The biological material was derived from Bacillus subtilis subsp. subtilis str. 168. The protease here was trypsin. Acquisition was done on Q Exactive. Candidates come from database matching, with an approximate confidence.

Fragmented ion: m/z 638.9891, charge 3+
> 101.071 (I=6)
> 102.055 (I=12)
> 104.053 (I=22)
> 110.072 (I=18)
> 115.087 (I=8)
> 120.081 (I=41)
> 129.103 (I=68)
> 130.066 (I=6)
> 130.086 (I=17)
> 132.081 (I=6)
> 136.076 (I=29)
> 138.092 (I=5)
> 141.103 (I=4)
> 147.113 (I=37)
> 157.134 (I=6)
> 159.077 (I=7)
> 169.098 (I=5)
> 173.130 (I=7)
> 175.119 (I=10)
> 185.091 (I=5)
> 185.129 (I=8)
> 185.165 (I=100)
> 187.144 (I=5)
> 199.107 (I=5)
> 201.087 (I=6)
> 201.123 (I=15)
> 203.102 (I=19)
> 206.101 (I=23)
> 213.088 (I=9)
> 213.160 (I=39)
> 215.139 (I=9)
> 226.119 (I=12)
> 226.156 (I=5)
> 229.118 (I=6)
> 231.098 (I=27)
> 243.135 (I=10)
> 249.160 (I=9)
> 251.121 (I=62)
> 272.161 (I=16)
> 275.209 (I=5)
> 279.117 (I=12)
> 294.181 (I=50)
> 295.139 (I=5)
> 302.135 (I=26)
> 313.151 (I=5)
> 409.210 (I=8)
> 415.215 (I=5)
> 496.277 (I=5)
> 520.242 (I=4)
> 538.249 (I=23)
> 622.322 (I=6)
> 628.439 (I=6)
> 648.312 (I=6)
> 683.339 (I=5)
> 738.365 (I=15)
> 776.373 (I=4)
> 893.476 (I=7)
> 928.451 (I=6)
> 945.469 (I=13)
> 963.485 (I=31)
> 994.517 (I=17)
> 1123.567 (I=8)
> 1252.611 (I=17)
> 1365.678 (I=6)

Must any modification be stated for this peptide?
No, none to report.

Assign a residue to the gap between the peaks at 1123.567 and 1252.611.
Subtraction gives 129.044, which matches the residue mass of glutamate (E) (129.043).

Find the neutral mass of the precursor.
1913.945 Da, which is the difference m/z − 1.00728 multiplied by 3.

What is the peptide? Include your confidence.
- MFTGIIEETGTIESMKK [99%]

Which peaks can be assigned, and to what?
129.10 y1-H2O
251.12 a2
120.08 immonium F
147.11 y1
104.05 immonium M
1252.61 y11
994.52 y9
130.09 y1-NH3
272.16 TGI internal
102.06 immonium E
279.12 b2
1123.57 y10
893.48 y8
622.32 y5
1365.68 y12
275.21 y2

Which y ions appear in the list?
y1, y2, y5, y8, y9, y10, y11 and y12.